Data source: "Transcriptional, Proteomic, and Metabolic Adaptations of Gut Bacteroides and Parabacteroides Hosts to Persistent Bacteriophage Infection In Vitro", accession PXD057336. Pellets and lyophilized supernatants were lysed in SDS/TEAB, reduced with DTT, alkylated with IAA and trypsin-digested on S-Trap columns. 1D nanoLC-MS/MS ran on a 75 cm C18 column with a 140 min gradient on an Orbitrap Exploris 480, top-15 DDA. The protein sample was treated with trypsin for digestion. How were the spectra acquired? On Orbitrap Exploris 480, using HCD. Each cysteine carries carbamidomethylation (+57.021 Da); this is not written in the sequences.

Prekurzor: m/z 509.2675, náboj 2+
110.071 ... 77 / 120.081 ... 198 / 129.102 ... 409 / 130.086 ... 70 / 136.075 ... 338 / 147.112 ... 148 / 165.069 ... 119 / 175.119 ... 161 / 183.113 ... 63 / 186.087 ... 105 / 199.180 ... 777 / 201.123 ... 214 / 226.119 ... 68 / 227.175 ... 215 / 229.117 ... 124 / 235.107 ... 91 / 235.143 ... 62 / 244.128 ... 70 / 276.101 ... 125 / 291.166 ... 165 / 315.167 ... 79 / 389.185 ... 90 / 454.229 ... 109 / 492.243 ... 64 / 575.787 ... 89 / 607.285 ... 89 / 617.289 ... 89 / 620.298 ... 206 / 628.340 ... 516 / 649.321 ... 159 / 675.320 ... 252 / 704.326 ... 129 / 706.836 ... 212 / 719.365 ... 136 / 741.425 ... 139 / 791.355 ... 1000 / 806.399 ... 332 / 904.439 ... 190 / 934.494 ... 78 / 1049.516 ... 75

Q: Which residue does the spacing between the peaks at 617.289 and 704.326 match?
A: The peaks are 87.037 apart, matching serine (S) with residue mass 87.032.

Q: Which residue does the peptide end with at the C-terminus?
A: Lysine (K)

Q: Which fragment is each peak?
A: 129.102 (y1-H2O+), 130.086 (y1-NH3+), 136.075 (immonium Y), 147.112 (y1+), 183.113 (internal LS-H2O), 199.180 (a2+), 201.123 (internal LS), 227.175 (b2+), 291.166 (y3+), 454.229 (y4+), 617.289 (y5+), 704.326 (y6+), 791.355 (y7+), 904.439 (y8+)

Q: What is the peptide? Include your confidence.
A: LLSSYYSGK
Match probability: 0.99
Also possible: none found
Likely interfering peptide: IDFTDKSVTENTR, 3+, precursor 509.25. Ions: 175.119 (y1+), 229.117 (b2+), 620.298 (y5+), 719.365 (y6+), 806.399 (y7+), 934.494 (y8+), 1049.516 (y9+)